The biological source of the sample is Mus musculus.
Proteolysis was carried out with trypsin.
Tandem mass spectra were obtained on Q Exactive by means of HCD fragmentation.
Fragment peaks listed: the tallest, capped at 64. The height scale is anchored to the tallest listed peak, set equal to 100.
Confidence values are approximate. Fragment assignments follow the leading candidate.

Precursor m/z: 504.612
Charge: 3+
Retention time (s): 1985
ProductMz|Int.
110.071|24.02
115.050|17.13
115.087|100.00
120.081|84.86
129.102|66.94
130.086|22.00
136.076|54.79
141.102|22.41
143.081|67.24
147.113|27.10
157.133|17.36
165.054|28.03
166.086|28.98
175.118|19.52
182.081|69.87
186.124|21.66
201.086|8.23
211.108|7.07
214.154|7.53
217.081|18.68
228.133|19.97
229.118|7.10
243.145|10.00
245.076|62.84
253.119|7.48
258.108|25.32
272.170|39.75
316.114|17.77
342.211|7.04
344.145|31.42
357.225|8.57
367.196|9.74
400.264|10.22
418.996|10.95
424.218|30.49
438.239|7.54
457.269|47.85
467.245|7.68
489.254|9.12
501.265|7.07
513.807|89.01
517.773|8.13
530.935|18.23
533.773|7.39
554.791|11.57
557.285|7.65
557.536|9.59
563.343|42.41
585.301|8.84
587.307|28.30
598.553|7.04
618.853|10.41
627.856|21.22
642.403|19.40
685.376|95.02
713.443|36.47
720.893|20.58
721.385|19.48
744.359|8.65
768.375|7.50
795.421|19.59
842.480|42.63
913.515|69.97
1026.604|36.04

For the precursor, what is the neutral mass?
With 1.00728 as the proton mass, (m/z − 1.00728) × 3 = 1510.814 Da.

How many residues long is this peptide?
13 residues.

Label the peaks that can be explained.
175.118 → y1+
272.170 → y2+
400.264 → y3+
642.403 → y4+
713.443 → y5+
357.225 → y5++
842.480 → y6+
913.515 → y7+
457.269 → y7++
1026.604 → y8+
513.807 → y8++
563.343 → y9++
627.856 → y10++
685.376 → y11++
720.893 → y12++
143.081 → b2+
258.108 → b3+
618.853 → y10-H2O++
115.087 → a2+
201.086 → internal AE
211.108 → internal EV-H2O
217.081 → internal DE-CO
229.118 → internal EV
245.076 → internal DE
316.114 → internal ADE
344.145 → internal DEV

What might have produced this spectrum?
AADEVLAEAK[+114.0429]KPR 0.90; else AADEVLAEAKK[+114.0429]PR 0.10
Too few site-determining ions to place the modification firmly.